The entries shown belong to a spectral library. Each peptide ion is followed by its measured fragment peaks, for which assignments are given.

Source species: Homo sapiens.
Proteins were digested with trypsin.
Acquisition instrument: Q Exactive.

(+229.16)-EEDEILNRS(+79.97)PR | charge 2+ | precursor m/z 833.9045
-----
112.0501: 206
112.0865: 223 (immonium R-NH3)
115.0863: 177
136.0613: 433
152.0561: 552
173.1486: 107
175.1184: 398 (y1)
212.1386: 191
230.1694: 734 (intact tag)
272.1705: 671 (y2)
288.2015: 145
312.0483: 107
331.2160: 175 (a1)
341.1913: 122 (y3-H3PO4)
359.2120: 317 (b1)
376.2745: 108
488.2531: 185 (b2)
603.2800: 747 (b3)
614.8187: 212 (b8²⁺)
644.3383: 110
649.3287: 116 (b9-H3PO4²⁺)
704.3245: 133 (a4)
706.8609: 241
732.3218: 615 (b4)
754.8956: 380
763.9006: 1000
775.9057: 183
776.3981: 623
784.9109: 799 (prec-H3PO4²⁺)
793.9172: 318
817.4136: 122 (a5)
845.4055: 304 (b5)
924.5201: 223
958.4865: 212 (b6)
966.5434: 180 (y8-H3PO4)
1072.5316: 213 (b7)
1297.6589: 110 (b9-H3PO4)
1371.6759: 148
1372.6785: 170
1397.6714: 103
-----
Match confidence: secure